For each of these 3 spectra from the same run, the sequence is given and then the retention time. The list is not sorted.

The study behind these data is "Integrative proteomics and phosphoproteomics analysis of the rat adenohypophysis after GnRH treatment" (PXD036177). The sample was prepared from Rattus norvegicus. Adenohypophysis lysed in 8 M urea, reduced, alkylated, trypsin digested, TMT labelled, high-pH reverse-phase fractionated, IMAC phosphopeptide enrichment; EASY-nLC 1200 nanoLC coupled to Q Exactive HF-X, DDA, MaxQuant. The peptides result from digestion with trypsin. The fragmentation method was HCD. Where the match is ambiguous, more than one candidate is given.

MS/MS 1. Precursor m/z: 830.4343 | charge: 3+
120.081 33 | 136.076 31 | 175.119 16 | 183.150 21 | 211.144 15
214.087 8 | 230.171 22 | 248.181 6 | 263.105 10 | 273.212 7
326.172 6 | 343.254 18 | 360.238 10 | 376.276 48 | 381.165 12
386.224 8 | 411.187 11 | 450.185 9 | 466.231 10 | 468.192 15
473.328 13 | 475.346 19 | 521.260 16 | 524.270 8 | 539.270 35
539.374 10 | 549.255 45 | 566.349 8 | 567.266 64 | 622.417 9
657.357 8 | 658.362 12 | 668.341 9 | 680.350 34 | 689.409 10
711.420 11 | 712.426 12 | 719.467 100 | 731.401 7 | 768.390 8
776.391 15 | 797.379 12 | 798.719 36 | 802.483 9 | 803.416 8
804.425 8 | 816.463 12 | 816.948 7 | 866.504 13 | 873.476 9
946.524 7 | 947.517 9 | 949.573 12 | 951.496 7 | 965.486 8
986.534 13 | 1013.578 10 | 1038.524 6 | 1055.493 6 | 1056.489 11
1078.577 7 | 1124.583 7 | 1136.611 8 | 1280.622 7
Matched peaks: [(376.276, "y(1)"), (475.346, "y(2)"), (622.417, "y(3)"), (719.467, "y(4)"), (360.238, "y(4)(2+)"), (866.504, "y(5)"), (1013.578, "y(6)"), (381.165, "b(1)"), (567.266, "b(3)"), (680.350, "b(4)"), (949.573, "y(6)-64"), (450.185, "b(2)-18"), (549.255, "b(3)-18"), (539.270, "a(3)"), (183.150, "int(LP-28)"), (211.144, "int(LP)"), (668.341, "int(PLSQNQ)"), (120.081, "immonium F"), (230.171, "intact tag")]
Possible identities:
  [TMT6plex]-C[Trioxidation]SVLPLSQNQEFM[Oxidation]PFVK[TMT6plex], 0.90
Retention time: 51.1 min

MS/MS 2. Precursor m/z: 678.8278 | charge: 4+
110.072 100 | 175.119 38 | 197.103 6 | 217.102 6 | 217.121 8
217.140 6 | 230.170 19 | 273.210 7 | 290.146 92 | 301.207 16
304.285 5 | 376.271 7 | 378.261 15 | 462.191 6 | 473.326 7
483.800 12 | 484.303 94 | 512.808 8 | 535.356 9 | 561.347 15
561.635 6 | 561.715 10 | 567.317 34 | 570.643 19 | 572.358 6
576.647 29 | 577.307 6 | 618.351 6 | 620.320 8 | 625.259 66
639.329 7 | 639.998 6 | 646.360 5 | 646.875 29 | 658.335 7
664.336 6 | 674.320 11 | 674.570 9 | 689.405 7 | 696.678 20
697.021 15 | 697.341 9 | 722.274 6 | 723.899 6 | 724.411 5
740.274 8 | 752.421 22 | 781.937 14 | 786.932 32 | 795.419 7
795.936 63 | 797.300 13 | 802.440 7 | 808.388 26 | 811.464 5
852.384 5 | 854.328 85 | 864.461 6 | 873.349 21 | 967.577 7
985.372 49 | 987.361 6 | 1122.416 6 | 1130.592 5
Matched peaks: [(175.119, "y(1)"), (290.146, "y(2)"), (462.191, "y(4)"), (625.259, "y(5)"), (740.274, "y(6)"), (797.300, "y(7)"), (854.328, "y(8)"), (985.372, "y(9)"), (1122.416, "y(10)"), (561.715, "y(10)(2+)"), (873.349, "y(19)(2+)"), (301.207, "b(1)"), (378.261, "b(3)(2+)"), (484.303, "b(5)(2+)"), (512.808, "b(6)(2+)"), (561.347, "b(7)(2+)"), (618.351, "b(9)(2+)"), (646.875, "b(10)(2+)"), (723.899, "b(12)(2+)"), (752.421, "b(13)(2+)"), (795.936, "b(14)(2+)"), (864.461, "b(15)(2+)"), (576.647, "b(15)(3+)"), (620.320, "b(16)(3+)"), (639.329, "b(17)(3+)"), (658.335, "b(18)(3+)"), (696.678, "b(19)(3+)"), (808.388, "b(22)(3+)"), (722.274, "y(6)-18"), (786.932, "b(14)-18(2+)"), (273.210, "a(1)"), (674.320, "precursor-18(4+)"), (674.570, "precursor-17(4+)"), (110.072, "immonium H"), (230.170, "intact tag")]
Possible identities:
  [TMT6plex]-APK[TMT6plex]PDGPGGGPGGSHMGGN[Deamidated]YGDDR, 0.98
Retention time: 20.0 min

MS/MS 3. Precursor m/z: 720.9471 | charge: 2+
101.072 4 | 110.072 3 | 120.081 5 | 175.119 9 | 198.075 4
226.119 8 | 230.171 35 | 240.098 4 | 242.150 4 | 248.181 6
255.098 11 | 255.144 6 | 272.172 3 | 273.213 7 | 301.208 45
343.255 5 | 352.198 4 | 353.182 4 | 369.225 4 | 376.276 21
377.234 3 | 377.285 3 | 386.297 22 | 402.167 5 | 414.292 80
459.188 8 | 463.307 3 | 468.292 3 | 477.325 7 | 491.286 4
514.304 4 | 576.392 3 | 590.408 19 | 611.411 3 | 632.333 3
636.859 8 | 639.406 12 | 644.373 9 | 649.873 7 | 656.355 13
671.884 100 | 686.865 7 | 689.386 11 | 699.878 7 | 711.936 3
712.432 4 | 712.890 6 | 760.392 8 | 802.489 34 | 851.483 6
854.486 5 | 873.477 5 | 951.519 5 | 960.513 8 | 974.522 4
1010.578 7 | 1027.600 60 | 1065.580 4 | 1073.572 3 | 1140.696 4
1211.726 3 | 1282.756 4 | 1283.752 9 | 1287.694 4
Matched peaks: [(376.276, "y(1)"), (477.325, "y(2)"), (590.408, "y(3)"), (802.489, "y(5)"), (1027.600, "y(7)"), (514.304, "y(7)(2+)"), (301.208, "b(1)"), (414.292, "b(2)"), (639.406, "b(4)"), (851.483, "b(6)"), (1010.578, "y(7)-17"), (273.213, "a(1)"), (386.297, "a(2)"), (611.411, "a(4)"), (711.936, "precursor-18(2+)"), (712.432, "precursor-17(2+)"), (226.119, "int(PQ)"), (101.072, "immonium Q"), (230.171, "intact tag")]
Possible identities:
  [TMT6plex]-AIPQPDLTK[TMT6plex], 0.99
Retention time: 36.0 min